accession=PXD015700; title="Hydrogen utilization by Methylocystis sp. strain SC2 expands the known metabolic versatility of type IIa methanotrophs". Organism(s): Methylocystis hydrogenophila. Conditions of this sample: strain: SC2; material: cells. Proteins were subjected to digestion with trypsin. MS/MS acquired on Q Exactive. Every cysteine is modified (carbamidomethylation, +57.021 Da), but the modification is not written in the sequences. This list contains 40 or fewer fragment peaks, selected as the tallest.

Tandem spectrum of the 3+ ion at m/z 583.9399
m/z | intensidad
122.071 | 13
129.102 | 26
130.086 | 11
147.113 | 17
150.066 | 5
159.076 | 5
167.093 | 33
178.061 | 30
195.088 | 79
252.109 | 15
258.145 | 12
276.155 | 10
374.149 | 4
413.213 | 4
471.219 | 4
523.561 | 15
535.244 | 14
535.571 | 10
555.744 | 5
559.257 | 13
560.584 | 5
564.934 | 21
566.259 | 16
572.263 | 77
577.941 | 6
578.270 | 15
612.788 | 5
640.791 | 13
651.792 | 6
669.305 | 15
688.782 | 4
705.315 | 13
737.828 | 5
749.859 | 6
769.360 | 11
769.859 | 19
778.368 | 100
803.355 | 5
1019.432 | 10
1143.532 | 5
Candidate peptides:
* GHGTERPGSCALNHEK	highly likely
Theoretical neutral mass: 1748.8013 Da
Error: -1.9 ppm
Intensity explained: 61%
From protein: peptide-methionine (R)-S-oxide reductase (msrB, A0ABX6EKY6)
Residues: 29-44
Precursor neutral mass: 1748.798 Da
Peak annotations: y1-H2O = 129.102 | y1-NH3 = 130.086 | y1 = 147.113 | int GT = 159.076 | a2 = 167.093 | b2 = 195.088 | b3 = 252.109 | y2-H2O = 258.145 | y2 = 276.155 | y3 = 413.213 | b11++ = 555.744 | y15+++ = 564.934 | parent-H2O+++ = 577.941 | parent-NH3+++ = 578.270 | b13++ = 669.305 | b14++ = 737.828 | y13++ = 749.859 | y14-H2O++ = 769.360 | y14-NH3++ = 769.859 | y14++ = 778.368